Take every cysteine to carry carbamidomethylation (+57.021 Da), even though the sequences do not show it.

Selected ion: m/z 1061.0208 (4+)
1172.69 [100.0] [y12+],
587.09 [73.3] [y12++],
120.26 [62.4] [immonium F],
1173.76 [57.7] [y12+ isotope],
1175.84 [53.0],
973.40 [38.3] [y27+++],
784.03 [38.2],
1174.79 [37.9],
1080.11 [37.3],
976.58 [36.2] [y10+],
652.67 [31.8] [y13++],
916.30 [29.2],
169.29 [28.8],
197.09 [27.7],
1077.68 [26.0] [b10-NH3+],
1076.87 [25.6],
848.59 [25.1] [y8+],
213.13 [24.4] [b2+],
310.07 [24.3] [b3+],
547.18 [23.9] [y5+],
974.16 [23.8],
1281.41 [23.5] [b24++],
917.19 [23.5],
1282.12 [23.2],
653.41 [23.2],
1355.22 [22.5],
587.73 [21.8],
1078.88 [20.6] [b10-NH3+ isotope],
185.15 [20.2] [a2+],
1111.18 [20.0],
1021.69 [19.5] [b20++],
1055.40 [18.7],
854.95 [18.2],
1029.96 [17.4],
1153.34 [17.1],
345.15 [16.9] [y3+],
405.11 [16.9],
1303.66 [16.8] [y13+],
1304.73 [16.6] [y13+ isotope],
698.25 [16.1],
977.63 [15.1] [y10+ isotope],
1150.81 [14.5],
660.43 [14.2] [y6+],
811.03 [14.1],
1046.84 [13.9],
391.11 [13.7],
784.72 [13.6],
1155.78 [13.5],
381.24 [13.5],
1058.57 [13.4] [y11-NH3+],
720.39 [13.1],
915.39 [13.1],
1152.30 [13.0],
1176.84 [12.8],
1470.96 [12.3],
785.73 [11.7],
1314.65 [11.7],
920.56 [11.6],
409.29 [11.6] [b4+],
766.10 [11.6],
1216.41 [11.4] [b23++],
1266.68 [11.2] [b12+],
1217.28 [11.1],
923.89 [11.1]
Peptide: VLPVPMMNIVN(+0.98)GGAHADNPIDFQEFMVMPVGATSLSDAVR (confidence 70%) / VLPVPMMNIVNGGAHADN(+0.98)PIDFQEFMVMPVGATSLSDAVR (confidence 5%) / VLPVPMMN(+0.98)IVNGGAHADNPIDFQEFMVMPVGATSLSDAVR (confidence 5%) / something else (confidence 20%)
The peaks do not settle the modification site.
Source protein: Enolase (eno, A9W6G9)

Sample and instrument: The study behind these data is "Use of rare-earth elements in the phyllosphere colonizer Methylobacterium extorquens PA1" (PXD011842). This one is from Methylorubrum extorquens PA1. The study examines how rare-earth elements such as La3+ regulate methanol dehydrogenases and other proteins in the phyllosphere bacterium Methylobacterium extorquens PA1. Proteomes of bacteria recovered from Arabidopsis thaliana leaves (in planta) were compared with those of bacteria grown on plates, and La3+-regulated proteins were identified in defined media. The peptides come from proteins digested with trypsin. Precursors were fragmented using HCD; instrument: Orbitrap Fusion. Low-resolution MS/MS; allow 0.5 m/z on fragment masses.